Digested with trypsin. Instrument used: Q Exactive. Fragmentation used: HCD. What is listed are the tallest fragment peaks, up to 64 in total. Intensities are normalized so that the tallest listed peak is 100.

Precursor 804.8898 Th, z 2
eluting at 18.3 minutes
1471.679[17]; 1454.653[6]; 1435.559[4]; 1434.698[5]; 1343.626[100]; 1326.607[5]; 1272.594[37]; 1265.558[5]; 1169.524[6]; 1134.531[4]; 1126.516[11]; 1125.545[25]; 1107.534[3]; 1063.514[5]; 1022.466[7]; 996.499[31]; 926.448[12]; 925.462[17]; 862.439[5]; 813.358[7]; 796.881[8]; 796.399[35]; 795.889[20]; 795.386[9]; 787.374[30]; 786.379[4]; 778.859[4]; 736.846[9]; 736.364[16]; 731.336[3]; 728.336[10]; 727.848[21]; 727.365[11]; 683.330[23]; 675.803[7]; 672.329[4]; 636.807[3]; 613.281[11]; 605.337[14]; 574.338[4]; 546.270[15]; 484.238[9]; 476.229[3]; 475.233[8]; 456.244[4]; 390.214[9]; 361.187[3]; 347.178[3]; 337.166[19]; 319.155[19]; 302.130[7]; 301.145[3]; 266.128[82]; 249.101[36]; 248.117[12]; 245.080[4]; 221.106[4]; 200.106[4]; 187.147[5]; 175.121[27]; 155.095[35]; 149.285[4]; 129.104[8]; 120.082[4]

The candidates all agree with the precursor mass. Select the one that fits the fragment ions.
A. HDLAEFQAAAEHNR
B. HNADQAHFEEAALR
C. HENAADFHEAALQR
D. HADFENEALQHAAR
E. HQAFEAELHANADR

E: HQAFEAELHANADR. Matched b and y ions: 3 for A, 3 for B, 3 for C, 3 for D and 21 for E.

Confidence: almost certain
Interpreted peaks: {"y12": 1343.626, "b2": 266.128, "y11": 1272.594, "b2-NH3": 249.101, "y9": 996.499, "y1": 175.121, "y10": 1125.545, "y6": 683.330, "y13-NH3 2+": 727.848, "prec-H2O 2+": 795.889, "b3-H2O": 319.155, "b3": 337.166, "y8": 925.462, "y13 2+": 736.364, "y5": 546.270, "b8": 926.448, "b2-H2O": 248.117, "b5": 613.281, "y13-H2O 2+": 727.365, "b4": 484.238, "y4": 475.233, "b7": 813.358, "y12-NH3": 1326.607, "b9": 1063.514, "immonium F": 120.082, "y12 2+": 672.329, "a4": 456.244, "int QA": 200.106, "b10": 1134.531, "y11 2+": 636.807, "y10-H2O": 1107.534, "y3": 361.187, "int QAF": 347.178}